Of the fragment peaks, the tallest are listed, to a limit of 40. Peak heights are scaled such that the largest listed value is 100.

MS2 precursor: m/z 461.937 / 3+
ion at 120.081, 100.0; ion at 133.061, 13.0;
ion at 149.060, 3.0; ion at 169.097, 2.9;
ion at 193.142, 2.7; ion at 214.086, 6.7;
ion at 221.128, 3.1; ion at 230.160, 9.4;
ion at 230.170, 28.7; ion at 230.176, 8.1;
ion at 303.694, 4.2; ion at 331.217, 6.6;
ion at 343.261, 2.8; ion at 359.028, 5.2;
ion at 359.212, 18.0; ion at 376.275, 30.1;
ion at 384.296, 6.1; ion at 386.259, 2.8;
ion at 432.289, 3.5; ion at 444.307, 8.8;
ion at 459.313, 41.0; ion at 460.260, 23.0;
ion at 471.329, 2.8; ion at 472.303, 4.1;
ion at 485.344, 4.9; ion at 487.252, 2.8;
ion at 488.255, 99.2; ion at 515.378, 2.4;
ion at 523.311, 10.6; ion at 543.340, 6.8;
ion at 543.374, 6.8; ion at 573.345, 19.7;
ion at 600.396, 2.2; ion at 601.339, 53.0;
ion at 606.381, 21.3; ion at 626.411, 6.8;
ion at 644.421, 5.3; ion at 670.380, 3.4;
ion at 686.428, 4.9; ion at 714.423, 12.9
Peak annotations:
- immonium F, 120.081
- cleaved tag, 230.170
- a1+, 331.217
- b1+, 359.212
- y1+, 376.275
- y2-CH4SO+, 459.313
- a2+, 460.260
- b2+, 488.255
- y2+, 523.311
- a3+, 573.345
- b3+, 601.339
- y3-CH4SO+, 606.381
- y3+, 670.380
- a4+, 686.428
- b4+, 714.423
Likeliest peptide: [+229.1629]-EELLFM[+15.9949]K[+229.1629] - 0.99
Share of listed intensity explained: 79%
Precursor neutral mass: 1382.789 Da

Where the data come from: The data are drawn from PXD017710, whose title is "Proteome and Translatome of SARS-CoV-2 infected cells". The sample is from Homo sapiens. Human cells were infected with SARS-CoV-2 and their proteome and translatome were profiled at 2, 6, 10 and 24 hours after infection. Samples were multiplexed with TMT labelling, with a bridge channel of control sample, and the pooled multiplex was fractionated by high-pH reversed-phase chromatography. Recorded for this sample: run type: fraction series; material: cells; fraction: 5. Proteolytic enzyme: trypsin. Mass spectrometer Q Exactive HF, fragmentation HCD.